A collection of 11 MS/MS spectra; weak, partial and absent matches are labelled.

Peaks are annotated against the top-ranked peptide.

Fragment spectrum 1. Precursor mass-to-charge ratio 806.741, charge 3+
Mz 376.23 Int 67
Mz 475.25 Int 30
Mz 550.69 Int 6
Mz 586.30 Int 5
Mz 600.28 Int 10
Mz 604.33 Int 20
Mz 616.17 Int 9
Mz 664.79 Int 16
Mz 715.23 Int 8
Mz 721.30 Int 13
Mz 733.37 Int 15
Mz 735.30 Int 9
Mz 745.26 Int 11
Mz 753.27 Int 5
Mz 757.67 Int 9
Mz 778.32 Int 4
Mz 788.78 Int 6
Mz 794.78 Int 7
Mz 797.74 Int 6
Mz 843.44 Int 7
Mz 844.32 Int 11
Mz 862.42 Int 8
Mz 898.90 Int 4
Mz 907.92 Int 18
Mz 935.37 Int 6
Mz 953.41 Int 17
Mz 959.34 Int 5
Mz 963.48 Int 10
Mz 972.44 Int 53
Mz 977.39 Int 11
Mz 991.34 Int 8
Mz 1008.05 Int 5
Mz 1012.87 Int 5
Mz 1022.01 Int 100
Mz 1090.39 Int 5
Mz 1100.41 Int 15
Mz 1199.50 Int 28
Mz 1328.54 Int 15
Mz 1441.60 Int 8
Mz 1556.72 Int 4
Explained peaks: y_1 = 376.23; y_2 = 475.25; y_3 = 604.33; y_4 = 733.37; y_5 = 862.42; y_6 = 977.39; y_7 = 1090.39; b_5 = 753.27; b_7 = 953.41; b_8 = 1100.41; b_8²⁺ = 550.69; b_9 = 1199.50; b_9²⁺ = 600.28; b_10 = 1328.54; b_10²⁺ = 664.79; b_11 = 1441.60; b_11²⁺ = 721.30; b_12 = 1556.72; b_13²⁺ = 843.44; b_14²⁺ = 907.92; b_15²⁺ = 972.44; b_16²⁺ = 1022.01; y_3-H2O = 586.30; y_4-H2O = 715.23; y_5-H2O = 844.32; b_5-H2O = 735.30; b_7-H2O = 935.37; b_13-H3PO4²⁺ = 794.78; b_14-H2O²⁺ = 898.90; b_15-H2O²⁺ = 963.48; b_16-H2O²⁺ = 1012.87
Sequence: [TMT6plex]-SS[Phospho]PATSLFVELDEEEVK[TMT6plex]
Probability: 85%
Lower-ranked matches: [TMT6plex]-S[Phospho]SPATSLFVELDEEEVK[TMT6plex], 10%
Positional isomers that this scan does not fully resolve.
Intensity explained: 90%
Bond coverage: 11 of 16
Observed mass: 2417.201 Da

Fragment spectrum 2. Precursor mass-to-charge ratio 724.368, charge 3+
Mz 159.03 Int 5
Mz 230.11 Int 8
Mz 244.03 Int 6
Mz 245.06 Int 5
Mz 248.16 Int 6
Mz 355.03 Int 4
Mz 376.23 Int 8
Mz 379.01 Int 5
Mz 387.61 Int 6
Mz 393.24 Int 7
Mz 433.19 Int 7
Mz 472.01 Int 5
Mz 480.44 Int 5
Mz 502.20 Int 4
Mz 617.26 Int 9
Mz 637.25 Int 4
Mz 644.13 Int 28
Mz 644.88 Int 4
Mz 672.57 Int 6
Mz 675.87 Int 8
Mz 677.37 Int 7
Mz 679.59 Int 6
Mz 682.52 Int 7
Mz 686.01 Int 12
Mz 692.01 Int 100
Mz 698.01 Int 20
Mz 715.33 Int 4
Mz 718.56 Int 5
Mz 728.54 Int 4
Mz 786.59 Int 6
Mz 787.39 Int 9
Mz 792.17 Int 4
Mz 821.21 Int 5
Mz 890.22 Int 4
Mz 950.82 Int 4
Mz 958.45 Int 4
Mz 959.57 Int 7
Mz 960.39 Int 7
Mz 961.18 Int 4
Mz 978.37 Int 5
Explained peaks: y_1 = 376.23; y_2 = 433.19; y_4 = 715.33; y_9²⁺ = 637.25; b_5²⁺ = 393.24; b_9²⁺ = 644.13; b_12²⁺ = 786.59; y_3-H3PO4 = 502.20; y_4-H3PO4 = 617.26; y_10-H3PO4²⁺ = 644.88; b_4 or y_4-NH3 = 698.01; y_6-H3PO4 or y_13-H3PO4²⁺ = 787.39; p-H3PO4³⁺ = 692.01; imm W = 159.03
Sequence: [TMT6plex]-NRPTSISWDGLDS[Phospho]GK[TMT6plex]
Probability: 99%
Intensity explained: 59%
Bond coverage: 7 of 14
Observed mass: 2170.082 Da

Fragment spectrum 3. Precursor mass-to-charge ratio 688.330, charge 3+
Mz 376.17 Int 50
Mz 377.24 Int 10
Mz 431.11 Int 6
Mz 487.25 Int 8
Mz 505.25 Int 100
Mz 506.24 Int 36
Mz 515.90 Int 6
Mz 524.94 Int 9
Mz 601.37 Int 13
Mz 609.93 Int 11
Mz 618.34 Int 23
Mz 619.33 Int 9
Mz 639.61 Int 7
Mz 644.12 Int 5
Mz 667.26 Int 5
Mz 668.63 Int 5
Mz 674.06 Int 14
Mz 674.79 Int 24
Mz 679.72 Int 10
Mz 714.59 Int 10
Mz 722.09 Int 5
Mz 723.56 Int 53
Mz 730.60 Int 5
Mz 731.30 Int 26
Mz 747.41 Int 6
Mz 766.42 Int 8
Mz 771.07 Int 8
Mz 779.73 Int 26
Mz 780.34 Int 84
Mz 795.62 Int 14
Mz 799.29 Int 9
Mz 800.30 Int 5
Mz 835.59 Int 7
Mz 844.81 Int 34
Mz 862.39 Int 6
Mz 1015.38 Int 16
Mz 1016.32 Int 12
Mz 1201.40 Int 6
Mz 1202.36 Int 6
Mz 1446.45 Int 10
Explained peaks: y_1 = 376.17; y_2 = 505.25; y_3 = 618.34; y_4 = 747.41; y_5 = 862.39; y_6²⁺ = 524.94; b_5 = 799.29; b_7 = 1015.38; b_8 = 1201.40; b_8²⁺ = 601.37; b_10²⁺ = 723.56; b_11²⁺ = 779.73; b_12²⁺ = 844.81; y_2-H2O = 487.25; y_6-H2O²⁺ = 515.90; b_9-H3PO4²⁺ = 609.93; b_10-H3PO4²⁺ = 674.79; b_11-H3PO4²⁺ = 731.30; b_11-H2O²⁺ = 771.07; b_12-H3PO4²⁺ = 795.62; y_1+i = 377.24; y_2+i = 506.24; y_3+i = 619.33; b_5+i = 800.30; b_7+i = 1016.32
Sequence: [TMT6plex]-S[Phospho]PSFASEWDEIEK[TMT6plex]
Probability: 55%
Lower-ranked matches: [TMT6plex]-SPS[Phospho]FASEWDEIEK[TMT6plex], 40%
Positional isomers that this scan does not fully resolve.
Observed mass: 2061.968 Da

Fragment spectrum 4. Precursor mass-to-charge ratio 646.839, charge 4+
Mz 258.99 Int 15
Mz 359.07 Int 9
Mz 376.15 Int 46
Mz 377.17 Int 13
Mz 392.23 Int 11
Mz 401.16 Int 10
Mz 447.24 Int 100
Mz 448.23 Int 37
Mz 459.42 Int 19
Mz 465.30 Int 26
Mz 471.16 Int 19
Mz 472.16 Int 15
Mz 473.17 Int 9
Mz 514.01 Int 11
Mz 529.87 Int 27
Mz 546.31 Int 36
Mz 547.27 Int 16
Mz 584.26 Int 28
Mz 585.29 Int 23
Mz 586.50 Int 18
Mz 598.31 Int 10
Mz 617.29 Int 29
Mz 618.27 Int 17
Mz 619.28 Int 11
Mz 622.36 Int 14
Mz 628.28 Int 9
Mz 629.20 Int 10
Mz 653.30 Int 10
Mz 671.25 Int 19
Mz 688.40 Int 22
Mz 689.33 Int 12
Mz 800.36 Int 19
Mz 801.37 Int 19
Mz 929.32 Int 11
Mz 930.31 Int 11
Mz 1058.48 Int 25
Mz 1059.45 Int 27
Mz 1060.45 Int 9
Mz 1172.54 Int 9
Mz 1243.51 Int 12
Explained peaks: y_1 = 376.15; y_2 = 447.24; y_3 = 546.31; y_4 = 617.29; y_5 = 688.40; b_3 = 471.16; b_4 = 584.26; b_6 = 800.36; b_7 = 929.32; b_7²⁺ = 465.30; b_8 = 1058.48; b_8²⁺ = 529.87; y_1-NH3 = 359.07; b_5-H2O = 653.30; a_1 = 258.99; y_1+i = 377.17; y_2+i = 448.23; y_3+i = 547.27; y_5+i = 689.33
Sequence: [TMT6plex]-GAILSEEELAAM[Oxidation]S[Phospho]PTAAAVAK[TMT6plex]
Probability: 90%
Lower-ranked matches: [TMT6plex]-GAILSEEELAAM[Oxidation]SPT[Phospho]AAAVAK[TMT6plex], 5%
Positional isomers that this scan does not fully resolve.
Intensity explained: 63%
Bond coverage: 10 of 20
Observed mass: 2583.327 Da

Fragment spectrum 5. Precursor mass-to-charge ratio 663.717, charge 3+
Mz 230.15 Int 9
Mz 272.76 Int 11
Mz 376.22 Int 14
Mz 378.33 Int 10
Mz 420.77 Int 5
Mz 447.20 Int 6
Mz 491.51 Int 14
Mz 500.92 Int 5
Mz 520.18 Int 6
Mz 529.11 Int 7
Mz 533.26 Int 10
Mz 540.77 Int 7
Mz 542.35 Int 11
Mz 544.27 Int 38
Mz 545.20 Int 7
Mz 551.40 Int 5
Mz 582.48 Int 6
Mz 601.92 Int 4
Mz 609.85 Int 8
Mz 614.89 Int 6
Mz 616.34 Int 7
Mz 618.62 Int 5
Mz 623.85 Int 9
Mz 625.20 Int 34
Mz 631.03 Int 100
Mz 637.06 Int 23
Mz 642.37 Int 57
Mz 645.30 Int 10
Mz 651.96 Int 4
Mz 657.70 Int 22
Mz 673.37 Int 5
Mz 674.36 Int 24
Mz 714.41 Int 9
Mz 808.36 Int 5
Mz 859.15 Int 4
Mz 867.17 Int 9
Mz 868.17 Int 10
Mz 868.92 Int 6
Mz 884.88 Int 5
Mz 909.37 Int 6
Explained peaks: y_1 = 376.22; y_2 = 447.20; y_3 = 544.27; y_3²⁺ = 272.76; y_4 = 645.30; y_5 = 808.36; y_6 = 909.37; b_5²⁺ = 540.77; b_3-H3PO4²⁺ = 378.33; b_6-H3PO4²⁺ = 542.35; b_7-H3PO4²⁺ = 623.85; b_8-H3PO4²⁺ = 674.36; b_8-H2O²⁺ = 714.41; p-H3PO4³⁺ = 631.03; p-H2O³⁺ = 657.70; y_3+i = 545.20
Sequence: [TMT6plex]-K[TMT6plex]VS[Phospho]LNTYTPAK[TMT6plex]
Probability: 95%
Intensity explained: 53%
Bond coverage: 6 of 10
Observed mass: 1988.129 Da

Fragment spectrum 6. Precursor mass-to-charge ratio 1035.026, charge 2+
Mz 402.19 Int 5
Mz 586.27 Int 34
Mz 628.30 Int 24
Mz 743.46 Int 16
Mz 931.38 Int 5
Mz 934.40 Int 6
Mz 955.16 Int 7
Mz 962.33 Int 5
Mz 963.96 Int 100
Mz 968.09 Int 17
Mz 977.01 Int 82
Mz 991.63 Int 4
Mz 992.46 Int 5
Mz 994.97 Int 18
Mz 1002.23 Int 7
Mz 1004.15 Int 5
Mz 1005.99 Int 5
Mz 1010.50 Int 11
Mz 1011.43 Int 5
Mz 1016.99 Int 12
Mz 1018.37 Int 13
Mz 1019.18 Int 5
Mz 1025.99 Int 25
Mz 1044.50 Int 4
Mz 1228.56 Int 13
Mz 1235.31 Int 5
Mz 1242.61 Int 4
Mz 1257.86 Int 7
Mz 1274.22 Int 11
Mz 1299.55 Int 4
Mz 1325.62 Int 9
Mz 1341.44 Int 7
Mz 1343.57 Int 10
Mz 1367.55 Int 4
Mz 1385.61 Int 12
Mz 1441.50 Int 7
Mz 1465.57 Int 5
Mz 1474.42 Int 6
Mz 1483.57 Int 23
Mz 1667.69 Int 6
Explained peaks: none made
Sequence: no peptide assigned
Observed mass: 2068.037 Da

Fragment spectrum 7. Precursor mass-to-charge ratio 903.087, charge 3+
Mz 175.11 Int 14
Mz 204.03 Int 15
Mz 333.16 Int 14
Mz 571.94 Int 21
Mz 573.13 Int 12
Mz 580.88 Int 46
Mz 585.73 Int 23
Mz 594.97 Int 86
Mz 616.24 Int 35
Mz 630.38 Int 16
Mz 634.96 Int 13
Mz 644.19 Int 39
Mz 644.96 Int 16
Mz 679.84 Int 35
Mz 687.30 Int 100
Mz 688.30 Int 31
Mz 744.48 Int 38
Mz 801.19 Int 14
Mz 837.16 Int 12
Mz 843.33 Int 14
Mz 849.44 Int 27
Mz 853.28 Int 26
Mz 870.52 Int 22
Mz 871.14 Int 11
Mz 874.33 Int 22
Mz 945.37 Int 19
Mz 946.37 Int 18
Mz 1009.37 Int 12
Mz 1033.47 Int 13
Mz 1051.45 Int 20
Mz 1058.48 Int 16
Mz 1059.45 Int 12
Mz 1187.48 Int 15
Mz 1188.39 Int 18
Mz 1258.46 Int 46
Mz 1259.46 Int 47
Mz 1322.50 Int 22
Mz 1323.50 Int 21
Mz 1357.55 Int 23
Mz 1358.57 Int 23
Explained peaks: y_1 = 175.11; y_3 = 333.16; y_7 = 837.16; y_9 = 1009.37; y_12 = 1322.50; b_4 = 616.24; b_5 = 687.30; b_7-H3PO4 = 853.28; b_9-H3PO4 = 1051.45; b_10-H3PO4²⁺ = 594.97; b_12-H3PO4 = 1358.57; b_12-H3PO4²⁺ = 679.84; b_13-H3PO4²⁺ = 744.48; b_14-H3PO4²⁺ = 801.19; b_11-H3PO4²⁺ or b_10²⁺ = 644.19; b_20²⁺ or b_10-H3PO4 = 1188.39; b_5+i = 688.30; y_12+i = 1323.50
Sequence: [TMT6plex]-EEGAAPS[Phospho]PTHVAELATM[Oxidation]EVESAR
Probability: 60%
Lower-ranked matches: [TMT6plex]-EEGAAPSPT[Phospho]HVAELATM[Oxidation]EVESAR, 40%
Positional isomers that this scan does not fully resolve.
Observed mass: 2706.239 Da

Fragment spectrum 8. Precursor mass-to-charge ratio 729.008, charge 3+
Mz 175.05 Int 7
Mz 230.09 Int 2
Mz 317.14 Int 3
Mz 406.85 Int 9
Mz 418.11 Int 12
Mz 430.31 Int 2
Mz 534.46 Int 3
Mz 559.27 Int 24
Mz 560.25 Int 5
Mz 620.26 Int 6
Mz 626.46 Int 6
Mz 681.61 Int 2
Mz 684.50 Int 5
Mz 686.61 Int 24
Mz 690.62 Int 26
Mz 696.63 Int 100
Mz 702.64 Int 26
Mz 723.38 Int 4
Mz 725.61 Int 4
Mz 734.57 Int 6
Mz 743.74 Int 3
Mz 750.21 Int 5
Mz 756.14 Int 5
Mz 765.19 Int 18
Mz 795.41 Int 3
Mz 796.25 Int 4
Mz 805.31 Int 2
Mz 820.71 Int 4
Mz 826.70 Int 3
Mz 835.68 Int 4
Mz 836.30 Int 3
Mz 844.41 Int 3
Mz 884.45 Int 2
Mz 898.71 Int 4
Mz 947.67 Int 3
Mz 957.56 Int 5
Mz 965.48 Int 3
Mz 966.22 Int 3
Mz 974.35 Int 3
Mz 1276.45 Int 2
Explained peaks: y_1 = 175.05; y_4 = 418.11; y_6 = 620.26; y_8 = 836.30; y_11 = 1276.45; b_1 = 317.14; b_2 = 430.31; b_3 = 559.27; b_5²⁺ = 406.85; b_13²⁺ = 884.45; b_5-NH3 = 795.41; b_9-H3PO4²⁺ = 626.46; b_11-H3PO4²⁺ = 734.57; b_13-H3PO4²⁺ = 835.68; y_13²⁺ or y_14-H3PO4²⁺ = 765.19; p-H3PO4³⁺ = 696.63; b_3+i = 560.25
Sequence: [TMT6plex]-SLEPRPWSS[Phospho]TDSDGSVR
Probability: 55%
Lower-ranked matches: [TMT6plex]-SLEPRPWS[Phospho]STDSDGSVR, 40%
Positional isomers that this scan does not fully resolve.
Observed mass: 2184.002 Da

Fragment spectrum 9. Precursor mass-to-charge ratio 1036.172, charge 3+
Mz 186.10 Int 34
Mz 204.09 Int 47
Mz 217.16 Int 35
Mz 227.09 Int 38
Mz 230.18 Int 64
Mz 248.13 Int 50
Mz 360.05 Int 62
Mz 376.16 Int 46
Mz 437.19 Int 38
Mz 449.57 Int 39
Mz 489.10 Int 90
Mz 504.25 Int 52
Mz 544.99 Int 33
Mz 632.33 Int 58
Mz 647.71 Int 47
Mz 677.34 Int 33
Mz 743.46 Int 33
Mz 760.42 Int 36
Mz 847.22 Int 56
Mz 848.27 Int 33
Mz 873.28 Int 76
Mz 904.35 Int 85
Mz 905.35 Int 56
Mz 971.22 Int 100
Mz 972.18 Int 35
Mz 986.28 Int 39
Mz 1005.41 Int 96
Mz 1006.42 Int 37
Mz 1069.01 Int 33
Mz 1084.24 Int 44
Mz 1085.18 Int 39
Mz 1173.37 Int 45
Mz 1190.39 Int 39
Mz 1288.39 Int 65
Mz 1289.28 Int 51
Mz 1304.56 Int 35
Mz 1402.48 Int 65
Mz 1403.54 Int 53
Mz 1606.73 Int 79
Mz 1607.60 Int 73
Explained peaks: y_1 = 376.16; y_2 = 504.25; y_3 = 632.33; y_4 = 760.42; y_5 = 847.22; y_6 = 904.35; y_7 = 1005.41; y_12 = 1606.73; y_17²⁺ = 1069.01; b_6 = 971.22; b_7 = 1084.24; b_9 = 1288.39; b_6-H3PO4 or b_13²⁺ = 873.28; b_9-H3PO4 or y_19²⁺ = 1190.39; y_5+i = 848.27; y_6+i = 905.35; b_6+i = 972.18; y_7+i = 1006.42; b_7+i = 1085.18; b_9+i = 1289.28; y_12+i = 1607.60
Sequence: [TMT6plex]-SES[Phospho]NEDLFGLVPFDEITGSQQQK[TMT6plex]
Probability: 65%
Lower-ranked matches: [TMT6plex]-S[Phospho]ESNEDLFGLVPFDEITGSQQQK[TMT6plex], 35%
Positional isomers that this scan does not fully resolve.
Observed mass: 3105.494 Da

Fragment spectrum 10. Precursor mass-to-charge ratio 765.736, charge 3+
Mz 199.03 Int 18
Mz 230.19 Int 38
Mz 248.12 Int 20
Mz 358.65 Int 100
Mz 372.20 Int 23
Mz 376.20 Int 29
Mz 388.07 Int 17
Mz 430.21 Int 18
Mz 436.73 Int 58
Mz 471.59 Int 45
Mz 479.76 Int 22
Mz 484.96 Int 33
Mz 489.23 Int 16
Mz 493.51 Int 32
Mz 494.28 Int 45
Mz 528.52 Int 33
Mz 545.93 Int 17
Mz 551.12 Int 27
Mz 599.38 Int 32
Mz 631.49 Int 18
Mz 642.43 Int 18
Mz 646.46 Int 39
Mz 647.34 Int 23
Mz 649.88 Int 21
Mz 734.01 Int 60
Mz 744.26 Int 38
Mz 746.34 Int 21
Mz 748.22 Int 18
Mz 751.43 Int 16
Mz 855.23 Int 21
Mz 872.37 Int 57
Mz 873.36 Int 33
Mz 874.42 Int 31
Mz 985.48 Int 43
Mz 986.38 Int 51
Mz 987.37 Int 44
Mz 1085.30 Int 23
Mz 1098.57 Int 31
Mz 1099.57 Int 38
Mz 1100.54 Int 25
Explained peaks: none made
Sequence: no confident match
Observed mass: 2294.186 Da

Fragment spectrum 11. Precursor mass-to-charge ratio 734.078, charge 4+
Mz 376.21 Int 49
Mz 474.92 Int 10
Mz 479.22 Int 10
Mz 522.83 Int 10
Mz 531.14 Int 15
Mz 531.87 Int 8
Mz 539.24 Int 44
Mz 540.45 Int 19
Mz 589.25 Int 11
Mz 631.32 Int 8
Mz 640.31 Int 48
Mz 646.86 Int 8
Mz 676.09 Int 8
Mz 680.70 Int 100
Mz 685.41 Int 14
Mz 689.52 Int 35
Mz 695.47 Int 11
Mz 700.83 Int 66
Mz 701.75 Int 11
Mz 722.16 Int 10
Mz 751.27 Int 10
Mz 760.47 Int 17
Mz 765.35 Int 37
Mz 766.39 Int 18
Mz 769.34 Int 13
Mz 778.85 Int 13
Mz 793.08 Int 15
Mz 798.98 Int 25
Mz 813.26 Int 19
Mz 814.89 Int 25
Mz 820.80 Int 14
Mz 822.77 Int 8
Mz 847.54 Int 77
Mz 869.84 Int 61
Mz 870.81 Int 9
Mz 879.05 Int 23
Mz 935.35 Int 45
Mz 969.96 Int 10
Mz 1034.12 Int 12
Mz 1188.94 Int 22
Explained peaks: none made
Sequence: no confident match
Observed mass: 2932.283 Da

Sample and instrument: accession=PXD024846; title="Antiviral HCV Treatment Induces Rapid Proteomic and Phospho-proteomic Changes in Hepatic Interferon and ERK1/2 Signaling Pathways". This one is from Homo sapiens. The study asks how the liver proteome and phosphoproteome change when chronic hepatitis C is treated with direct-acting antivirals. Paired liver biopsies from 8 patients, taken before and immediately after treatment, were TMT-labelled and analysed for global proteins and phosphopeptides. Spectra were acquired on Orbitrap Fusion. Fragment m/z values are accurate only to about 0.5.